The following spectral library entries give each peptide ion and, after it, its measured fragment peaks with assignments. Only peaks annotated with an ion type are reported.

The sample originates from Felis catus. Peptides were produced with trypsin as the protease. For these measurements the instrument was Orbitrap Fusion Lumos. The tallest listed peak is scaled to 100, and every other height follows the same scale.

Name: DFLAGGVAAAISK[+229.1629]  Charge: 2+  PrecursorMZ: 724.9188
120.080	20	imm. F
230.169	35	tag ion
235.107	46	a2
263.102	60	b2
285.155	8	AGGV internal
376.185	27	b3
376.274	57	y1
447.222	7	b4
463.306	92	y2
533.270	8	a6
561.264	19	b6
576.390	55	y3
647.426	63	y4
660.333	7	b7
718.463	65	y5
789.500	100	y6
888.566	19	y7
945.589	18	y8
1002.609	53	y9
1073.645	28	y10
Certainty: very strong, 99%

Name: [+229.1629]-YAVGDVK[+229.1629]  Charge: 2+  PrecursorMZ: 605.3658
230.169	100	tag ion
365.237	15	a1
376.274	58	y1
393.232	26	b1
436.275	6	a2
464.269	40	b2
475.342	71	y2
535.342	7	a3
563.337	20	b3
590.367	7	y3
596.356	10	precursor-H2O^2
620.357	10	b4
647.390	39	y4
735.385	65	b5
746.459	24	y5
817.495	35	y6
834.454	13	b6
Certainty: very strong, 99%